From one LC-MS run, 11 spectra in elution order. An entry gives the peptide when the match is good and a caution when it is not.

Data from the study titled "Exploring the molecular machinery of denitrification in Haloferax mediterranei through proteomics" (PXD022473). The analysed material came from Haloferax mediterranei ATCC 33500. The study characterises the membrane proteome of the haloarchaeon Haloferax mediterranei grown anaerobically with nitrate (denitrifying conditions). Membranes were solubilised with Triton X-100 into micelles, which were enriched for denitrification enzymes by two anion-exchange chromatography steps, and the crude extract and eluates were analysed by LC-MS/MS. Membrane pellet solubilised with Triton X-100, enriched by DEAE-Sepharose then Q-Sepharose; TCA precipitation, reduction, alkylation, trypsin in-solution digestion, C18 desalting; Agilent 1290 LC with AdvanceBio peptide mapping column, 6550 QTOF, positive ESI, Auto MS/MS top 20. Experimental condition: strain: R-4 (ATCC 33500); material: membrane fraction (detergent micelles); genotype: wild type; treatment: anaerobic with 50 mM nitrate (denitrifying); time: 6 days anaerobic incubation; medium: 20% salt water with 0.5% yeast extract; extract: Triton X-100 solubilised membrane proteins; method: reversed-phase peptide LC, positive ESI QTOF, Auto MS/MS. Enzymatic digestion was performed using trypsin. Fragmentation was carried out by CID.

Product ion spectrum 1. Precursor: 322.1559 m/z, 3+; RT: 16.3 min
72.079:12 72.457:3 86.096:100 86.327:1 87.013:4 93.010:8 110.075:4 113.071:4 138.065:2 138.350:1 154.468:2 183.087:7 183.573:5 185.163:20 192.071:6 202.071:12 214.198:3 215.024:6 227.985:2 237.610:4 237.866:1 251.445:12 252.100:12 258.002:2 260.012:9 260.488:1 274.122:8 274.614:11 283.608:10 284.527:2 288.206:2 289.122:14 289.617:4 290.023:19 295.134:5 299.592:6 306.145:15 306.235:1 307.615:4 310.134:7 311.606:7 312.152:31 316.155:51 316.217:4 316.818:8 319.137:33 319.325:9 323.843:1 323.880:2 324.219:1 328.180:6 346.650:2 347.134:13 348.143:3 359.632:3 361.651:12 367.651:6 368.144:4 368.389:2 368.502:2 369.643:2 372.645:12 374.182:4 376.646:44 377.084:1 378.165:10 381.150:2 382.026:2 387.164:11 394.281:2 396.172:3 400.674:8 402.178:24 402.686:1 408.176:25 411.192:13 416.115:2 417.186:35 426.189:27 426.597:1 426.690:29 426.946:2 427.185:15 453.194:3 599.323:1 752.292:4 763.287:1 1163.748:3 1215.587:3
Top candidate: no confident match

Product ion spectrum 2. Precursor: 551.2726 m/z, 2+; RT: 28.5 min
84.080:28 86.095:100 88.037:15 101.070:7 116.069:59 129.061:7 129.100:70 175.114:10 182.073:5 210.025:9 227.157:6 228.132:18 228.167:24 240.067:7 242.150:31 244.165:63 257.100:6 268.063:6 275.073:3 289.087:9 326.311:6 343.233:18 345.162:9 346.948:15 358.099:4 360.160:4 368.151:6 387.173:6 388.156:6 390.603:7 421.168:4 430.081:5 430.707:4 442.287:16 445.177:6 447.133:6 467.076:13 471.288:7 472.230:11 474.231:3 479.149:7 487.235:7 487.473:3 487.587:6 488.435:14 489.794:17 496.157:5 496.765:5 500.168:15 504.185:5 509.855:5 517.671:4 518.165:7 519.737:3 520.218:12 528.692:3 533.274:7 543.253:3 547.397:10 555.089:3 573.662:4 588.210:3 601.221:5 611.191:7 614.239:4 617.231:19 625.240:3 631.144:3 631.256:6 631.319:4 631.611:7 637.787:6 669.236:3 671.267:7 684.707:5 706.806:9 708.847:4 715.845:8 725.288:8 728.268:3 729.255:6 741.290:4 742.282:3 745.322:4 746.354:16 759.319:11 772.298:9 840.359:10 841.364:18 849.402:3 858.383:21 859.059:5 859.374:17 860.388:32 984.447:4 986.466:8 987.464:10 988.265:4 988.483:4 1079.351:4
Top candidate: GAINDC[Carbamidomethyl]GAVKP (confidence 99%)
Peak identities: 84.08 -> imm(K-NH3), 86.10 -> imm(L/I), 101.07 -> a2+, 116.07 -> y1+, 228.13 -> GAV internal, 242.15 -> b3+, 244.17 -> y2+, 343.23 -> y3+, 430.71 -> y8++, 471.29 -> y5+, 487.24 -> y9++, 631.26 -> b6+, 631.32 -> y6+, 741.29 -> b8-H2O+, 742.28 -> b8-NH3+, 746.35 -> y7+, 759.32 -> b8+, 840.36 -> b9-H2O+, 841.36 -> b9-NH3+, 858.38 -> b9+, 860.39 -> y8+, 986.47 -> b10+, 987.46 -> b10+ M+1

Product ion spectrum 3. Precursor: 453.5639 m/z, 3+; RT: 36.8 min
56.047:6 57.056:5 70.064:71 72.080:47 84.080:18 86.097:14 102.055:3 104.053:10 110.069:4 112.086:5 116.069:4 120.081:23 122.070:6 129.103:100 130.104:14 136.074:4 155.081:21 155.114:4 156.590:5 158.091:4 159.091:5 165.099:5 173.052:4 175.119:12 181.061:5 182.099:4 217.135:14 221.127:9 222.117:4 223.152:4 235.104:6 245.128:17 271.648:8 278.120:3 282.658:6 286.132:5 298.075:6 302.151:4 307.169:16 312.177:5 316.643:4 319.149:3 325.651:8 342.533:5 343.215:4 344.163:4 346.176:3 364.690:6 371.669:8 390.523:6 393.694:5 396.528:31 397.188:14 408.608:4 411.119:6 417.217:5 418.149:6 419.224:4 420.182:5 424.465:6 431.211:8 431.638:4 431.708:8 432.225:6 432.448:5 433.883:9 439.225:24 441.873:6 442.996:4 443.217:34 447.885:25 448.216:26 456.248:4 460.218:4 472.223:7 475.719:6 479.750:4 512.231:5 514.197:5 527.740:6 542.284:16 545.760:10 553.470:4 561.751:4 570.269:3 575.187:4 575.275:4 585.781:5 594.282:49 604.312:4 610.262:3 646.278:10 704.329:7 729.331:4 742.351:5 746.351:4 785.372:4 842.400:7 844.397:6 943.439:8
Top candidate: K[Carbamyl]PFTGGDAVMHR (confidence 75%); [Carbamyl]-KPFTGGDAVMHR (confidence 15%)
Same sequence; the site is what is uncertain.
Peak identities for the first candidate: 70.06 -> imm(P), 72.08 -> imm(V), 104.05 -> imm(M), 110.07 -> imm(H), 112.09 -> imm(R-NH3), 120.08 -> imm(F), 156.59 -> y2++, 158.09 -> y1-NH3+, 175.12 -> y1+, 222.12 -> y3++, 271.65 -> y4++, 302.15 -> AVM internal, 307.17 -> y5++, 312.18 -> y2+, 346.18 -> PFT internal, 396.53 -> y11+++, 443.22 -> y3+, 447.89 -> precursor-NH3+++, 448.22 -> precursor-NH3+++ M+1, 460.22 -> PFTGG internal, 472.22 -> y9++, 542.28 -> y4+, 545.76 -> y10++, 585.78 -> y11-NH3++, 594.28 -> y11++, 729.33 -> b7-NH3+, 746.35 -> b7+, 785.37 -> y7+, 842.40 -> y8+, 943.44 -> y9+

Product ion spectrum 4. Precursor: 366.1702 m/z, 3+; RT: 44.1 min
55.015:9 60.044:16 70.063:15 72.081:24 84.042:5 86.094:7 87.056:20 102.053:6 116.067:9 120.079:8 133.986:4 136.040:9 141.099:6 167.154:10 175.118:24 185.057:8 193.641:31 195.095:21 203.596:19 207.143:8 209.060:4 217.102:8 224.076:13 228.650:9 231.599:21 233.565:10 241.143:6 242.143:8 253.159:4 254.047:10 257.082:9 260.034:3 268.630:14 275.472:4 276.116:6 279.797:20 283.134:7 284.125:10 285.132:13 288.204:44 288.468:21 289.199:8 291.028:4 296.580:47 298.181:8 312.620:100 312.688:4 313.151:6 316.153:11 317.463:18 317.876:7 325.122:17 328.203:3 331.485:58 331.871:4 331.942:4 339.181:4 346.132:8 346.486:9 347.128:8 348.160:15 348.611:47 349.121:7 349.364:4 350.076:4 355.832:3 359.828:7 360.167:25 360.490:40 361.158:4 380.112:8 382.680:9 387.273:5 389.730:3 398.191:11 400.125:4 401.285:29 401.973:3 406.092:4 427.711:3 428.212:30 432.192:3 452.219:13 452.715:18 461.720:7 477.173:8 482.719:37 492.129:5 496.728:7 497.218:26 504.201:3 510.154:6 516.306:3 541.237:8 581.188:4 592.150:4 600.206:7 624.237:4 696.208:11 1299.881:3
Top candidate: NEVEADLIR + a calcium ion in place of two protons (+37.947 Da) (site open) (confidence 90%)
Peak identities: 72.08 -> imm(V), 86.09 -> imm(L/I), 87.06 -> a1+, 102.05 -> imm(E), 175.12 -> y1+, 254.05 -> a2+, 288.20 -> y2+, 360.17 -> precursor-H2O+++, 360.49 -> precursor-NH3+++, 401.29 -> y3+, 482.72 -> y8-H2O++, 510.15 -> b4+, 516.31 -> y4+, 581.19 -> b5+, 696.21 -> b6+

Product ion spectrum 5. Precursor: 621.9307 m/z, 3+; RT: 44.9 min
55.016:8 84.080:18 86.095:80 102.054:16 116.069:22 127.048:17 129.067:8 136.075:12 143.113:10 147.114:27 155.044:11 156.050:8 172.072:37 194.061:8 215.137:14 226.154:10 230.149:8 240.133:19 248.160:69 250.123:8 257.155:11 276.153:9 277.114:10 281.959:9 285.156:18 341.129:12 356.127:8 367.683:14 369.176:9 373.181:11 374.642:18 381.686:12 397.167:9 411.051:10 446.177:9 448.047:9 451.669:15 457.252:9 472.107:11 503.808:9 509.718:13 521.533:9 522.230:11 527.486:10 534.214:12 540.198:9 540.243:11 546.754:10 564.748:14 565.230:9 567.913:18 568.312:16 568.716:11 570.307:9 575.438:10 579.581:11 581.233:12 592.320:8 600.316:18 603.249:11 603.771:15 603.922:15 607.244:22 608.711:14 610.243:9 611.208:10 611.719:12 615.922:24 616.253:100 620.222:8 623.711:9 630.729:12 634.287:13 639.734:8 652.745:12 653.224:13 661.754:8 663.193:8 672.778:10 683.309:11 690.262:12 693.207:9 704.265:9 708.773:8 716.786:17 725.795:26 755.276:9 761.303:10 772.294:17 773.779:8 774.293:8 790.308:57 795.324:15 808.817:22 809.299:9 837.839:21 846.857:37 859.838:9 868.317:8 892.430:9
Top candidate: GNLEAGETYEHTFETK, carrying a calcium ion in place of two protons (+37.947 Da) at an undetermined site (confidence 90%)
Peak identities: 84.08 -> imm(K-NH3), 86.10 -> imm(L/I), 102.05 -> imm(E), 116.07 -> y2-NH3++, 129.07 -> AG internal, 136.08 -> imm(Y), 147.11 -> y1+, 155.04 -> b2-NH3+, 172.07 -> b2+, 230.15 -> y2-H2O+, 248.16 -> y2+, 285.16 -> b3+, 373.18 -> y6-NH3++, 381.69 -> y6++, 397.17 -> b4-NH3+, 611.72 -> b11-NH3++, 615.92 -> precursor-H2O+++, 616.25 -> precursor-NH3+++, 620.22 -> b11++, 661.75 -> y10++, 690.26 -> y11++, 716.79 -> y12-H2O++, 725.80 -> y12++, 790.31 -> y13++, 808.82 -> b14++, 837.84 -> y14-H2O++, 846.86 -> y14++

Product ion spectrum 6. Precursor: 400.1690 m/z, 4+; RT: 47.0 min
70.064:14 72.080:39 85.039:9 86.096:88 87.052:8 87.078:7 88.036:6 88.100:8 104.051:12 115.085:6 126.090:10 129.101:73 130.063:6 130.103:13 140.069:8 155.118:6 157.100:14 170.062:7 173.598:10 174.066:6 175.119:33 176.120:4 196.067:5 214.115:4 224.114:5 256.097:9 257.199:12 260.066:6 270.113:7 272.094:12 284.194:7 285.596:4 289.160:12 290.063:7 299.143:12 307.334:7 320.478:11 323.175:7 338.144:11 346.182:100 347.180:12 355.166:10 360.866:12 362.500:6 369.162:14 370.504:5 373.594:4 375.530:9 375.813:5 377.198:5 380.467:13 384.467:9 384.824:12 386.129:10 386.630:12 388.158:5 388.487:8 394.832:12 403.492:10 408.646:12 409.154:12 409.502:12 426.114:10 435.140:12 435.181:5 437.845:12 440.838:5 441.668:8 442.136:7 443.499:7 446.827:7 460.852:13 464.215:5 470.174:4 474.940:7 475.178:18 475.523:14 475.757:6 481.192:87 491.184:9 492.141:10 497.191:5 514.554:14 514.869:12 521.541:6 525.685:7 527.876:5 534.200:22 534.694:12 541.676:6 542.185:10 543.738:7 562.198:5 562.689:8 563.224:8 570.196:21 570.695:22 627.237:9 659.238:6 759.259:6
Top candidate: no reliable match

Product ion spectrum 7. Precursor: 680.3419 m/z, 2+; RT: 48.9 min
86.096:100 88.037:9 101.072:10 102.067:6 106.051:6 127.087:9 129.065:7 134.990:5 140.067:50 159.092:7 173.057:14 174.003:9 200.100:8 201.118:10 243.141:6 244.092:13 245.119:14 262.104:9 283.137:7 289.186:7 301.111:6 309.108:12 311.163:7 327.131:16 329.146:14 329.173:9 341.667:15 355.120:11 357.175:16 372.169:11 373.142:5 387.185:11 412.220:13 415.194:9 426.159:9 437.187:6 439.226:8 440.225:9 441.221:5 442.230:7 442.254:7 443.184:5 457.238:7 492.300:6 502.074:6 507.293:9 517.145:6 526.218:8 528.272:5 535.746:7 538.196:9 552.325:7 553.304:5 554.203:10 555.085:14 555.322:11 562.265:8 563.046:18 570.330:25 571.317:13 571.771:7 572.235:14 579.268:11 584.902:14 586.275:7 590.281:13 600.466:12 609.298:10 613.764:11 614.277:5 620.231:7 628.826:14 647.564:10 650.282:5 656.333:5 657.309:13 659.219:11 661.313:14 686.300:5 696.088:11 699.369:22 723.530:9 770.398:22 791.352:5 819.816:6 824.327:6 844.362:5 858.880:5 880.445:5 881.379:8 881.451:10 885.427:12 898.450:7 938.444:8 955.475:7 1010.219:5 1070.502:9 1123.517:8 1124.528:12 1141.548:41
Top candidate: QSQILEAQGDAIS (confidence 99%)
Peak identities: 86.10 -> imm(L/I), 101.07 -> a1+, 106.05 -> y1+, 244.09 -> GDA internal, 301.11 -> QGD internal, 327.13 -> b3-NH3+, 329.15 -> EAQ internal, 357.18 -> GDAI internal, 387.19 -> y4-H2O+, 439.23 -> b4-H2O+, 442.23 -> LEAQ internal, 457.24 -> b4+, 553.30 -> b5-NH3+, 570.33 -> b5+, 590.28 -> y6+, 661.31 -> y7+, 699.37 -> b6+, 770.40 -> b7+, 880.45 -> b8-H2O+, 881.45 -> b8-NH3+, 885.43 -> y9-H2O+, 898.45 -> b8+, 938.44 -> b9-NH3+, 955.48 -> b9+, 1070.50 -> b10+, 1123.52 -> b11-H2O+, 1124.53 -> b11-NH3+, 1141.55 -> b11+

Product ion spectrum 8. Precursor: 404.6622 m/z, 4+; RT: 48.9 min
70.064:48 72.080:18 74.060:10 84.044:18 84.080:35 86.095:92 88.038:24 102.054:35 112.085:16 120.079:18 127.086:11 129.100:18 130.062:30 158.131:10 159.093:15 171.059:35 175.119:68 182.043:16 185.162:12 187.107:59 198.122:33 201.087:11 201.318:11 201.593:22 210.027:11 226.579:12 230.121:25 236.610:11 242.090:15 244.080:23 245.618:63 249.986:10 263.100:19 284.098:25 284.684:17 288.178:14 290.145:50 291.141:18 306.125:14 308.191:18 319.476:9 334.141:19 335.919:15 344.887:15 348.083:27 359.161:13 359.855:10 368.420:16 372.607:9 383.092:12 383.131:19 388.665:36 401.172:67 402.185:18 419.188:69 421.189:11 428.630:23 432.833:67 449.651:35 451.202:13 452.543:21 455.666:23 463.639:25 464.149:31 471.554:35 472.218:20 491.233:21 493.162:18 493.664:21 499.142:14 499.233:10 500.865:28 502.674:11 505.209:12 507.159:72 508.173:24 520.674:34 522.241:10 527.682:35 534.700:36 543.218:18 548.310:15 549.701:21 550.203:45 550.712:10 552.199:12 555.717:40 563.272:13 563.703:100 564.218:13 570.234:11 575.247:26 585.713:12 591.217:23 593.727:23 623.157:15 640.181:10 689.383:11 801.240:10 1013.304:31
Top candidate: DWETGEEGALAEDR plus a calcium ion in place of two protons (+37.947 Da), site not determined (confidence 40%)
Peak identities: 74.06 -> imm(T), 84.04 -> imm(E-H2O), 86.10 -> imm(L/I), 88.04 -> imm(D), 102.05 -> imm(E), 112.09 -> imm(R-NH3), 159.09 -> imm(W), 175.12 -> y1+, 236.61 -> y4-H2O++, 245.62 -> y4++, 290.15 -> y2+, 401.17 -> y3-H2O+, 419.19 -> y3+, 472.22 -> y4-H2O+, 1013.30 -> b9+

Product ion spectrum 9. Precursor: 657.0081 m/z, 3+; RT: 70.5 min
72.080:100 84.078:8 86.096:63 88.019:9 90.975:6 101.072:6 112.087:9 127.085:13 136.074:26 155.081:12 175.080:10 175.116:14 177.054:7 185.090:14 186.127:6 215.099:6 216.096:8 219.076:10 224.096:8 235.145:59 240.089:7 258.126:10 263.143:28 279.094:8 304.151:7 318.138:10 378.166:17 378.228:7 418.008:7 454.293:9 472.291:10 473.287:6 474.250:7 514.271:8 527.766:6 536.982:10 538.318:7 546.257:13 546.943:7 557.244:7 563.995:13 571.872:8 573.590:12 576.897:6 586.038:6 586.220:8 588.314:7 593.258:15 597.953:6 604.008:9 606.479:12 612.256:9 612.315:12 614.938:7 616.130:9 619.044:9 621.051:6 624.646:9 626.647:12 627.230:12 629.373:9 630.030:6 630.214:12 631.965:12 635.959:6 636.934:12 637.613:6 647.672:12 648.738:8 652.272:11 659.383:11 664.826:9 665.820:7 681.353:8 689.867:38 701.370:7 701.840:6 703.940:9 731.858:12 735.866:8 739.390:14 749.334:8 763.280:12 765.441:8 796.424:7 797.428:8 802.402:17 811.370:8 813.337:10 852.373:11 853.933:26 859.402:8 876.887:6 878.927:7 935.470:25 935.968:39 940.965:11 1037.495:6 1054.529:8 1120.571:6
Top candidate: unidentified

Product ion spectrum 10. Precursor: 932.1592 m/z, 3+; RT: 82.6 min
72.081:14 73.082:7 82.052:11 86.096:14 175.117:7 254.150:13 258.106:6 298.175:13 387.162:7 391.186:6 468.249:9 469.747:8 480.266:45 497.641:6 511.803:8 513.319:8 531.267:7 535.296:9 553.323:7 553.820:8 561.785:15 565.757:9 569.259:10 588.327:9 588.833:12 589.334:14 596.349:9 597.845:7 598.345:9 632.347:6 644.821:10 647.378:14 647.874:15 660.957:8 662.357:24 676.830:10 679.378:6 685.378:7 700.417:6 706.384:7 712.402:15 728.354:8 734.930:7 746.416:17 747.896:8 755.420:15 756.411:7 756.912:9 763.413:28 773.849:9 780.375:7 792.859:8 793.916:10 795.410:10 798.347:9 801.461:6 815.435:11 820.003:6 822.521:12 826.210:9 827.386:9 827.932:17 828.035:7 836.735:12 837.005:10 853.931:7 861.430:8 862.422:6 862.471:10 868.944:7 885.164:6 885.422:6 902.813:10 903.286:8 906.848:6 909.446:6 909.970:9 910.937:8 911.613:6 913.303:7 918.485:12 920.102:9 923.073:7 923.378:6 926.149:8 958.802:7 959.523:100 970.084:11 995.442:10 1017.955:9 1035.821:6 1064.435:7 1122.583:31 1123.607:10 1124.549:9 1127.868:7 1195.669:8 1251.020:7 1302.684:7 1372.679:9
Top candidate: K[Carbamyl]PAKQLIAETAVESYYPVTPYAGVR (confidence 45%); [Carbamyl]-KPAKQLIAETAVESYYPVTPYAGVR (confidence 30%)
Same sequence; the site is what is uncertain.
Peak identities for the first candidate: 72.08 -> imm(V), 86.10 -> imm(L/I), 175.12 -> y1+, 298.18 -> PVT internal, 480.27 -> y9++, 511.80 -> b9++, 553.32 -> b10-H2O++, 553.82 -> b10-NH3++, 588.83 -> b11-H2O++, 589.33 -> b11-NH3++, 596.35 -> b5+, 597.85 -> b11++, 598.35 -> b11++ M+1, 647.38 -> b12++, 647.87 -> b12++ M+1, 662.36 -> y6+, 746.42 -> b14-H2O++, 755.42 -> b14++, 763.41 -> y7+, 822.52 -> b7+, 827.93 -> b15-H2O++, 862.47 -> y8+, 909.97 -> b16-NH3++, 918.49 -> b16++, 926.15 -> precursor-H2O+++, 959.52 -> y9+, 1122.58 -> y10+, 1372.68 -> y12+

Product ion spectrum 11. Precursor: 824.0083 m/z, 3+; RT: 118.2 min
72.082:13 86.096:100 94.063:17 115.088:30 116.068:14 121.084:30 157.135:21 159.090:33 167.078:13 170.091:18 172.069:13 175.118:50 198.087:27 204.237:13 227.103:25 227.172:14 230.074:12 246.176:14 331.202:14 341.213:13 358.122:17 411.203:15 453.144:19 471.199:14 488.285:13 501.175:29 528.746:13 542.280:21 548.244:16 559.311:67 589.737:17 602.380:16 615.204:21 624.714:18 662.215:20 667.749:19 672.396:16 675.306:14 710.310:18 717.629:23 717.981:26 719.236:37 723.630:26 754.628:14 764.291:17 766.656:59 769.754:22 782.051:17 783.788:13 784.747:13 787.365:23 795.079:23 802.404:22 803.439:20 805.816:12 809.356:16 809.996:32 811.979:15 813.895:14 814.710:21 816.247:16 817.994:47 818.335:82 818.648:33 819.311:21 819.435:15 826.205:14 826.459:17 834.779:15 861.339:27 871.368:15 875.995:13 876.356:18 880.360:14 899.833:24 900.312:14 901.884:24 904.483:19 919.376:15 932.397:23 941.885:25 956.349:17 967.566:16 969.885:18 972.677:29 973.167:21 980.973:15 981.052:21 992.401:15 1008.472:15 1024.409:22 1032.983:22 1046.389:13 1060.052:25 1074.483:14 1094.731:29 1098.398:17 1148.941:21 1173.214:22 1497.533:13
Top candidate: GDEWTMYAAEMNETMLAALER with a potassium ion in place of a proton (+37.956 Da) (unlocalised) (confidence 40%)
Peak identities: 86.10 -> imm(L/I), 159.09 -> imm(W), 175.12 -> y1+, 488.29 -> y4+, 542.28 -> y5-NH3+, 559.31 -> y5+, 672.40 -> y6+, 766.66 -> y19+++, 803.44 -> y7+, 817.99 -> precursor-H2O+++, 818.34 -> precursor-NH3+++, 904.48 -> y8+, 932.40 -> y16-H2O++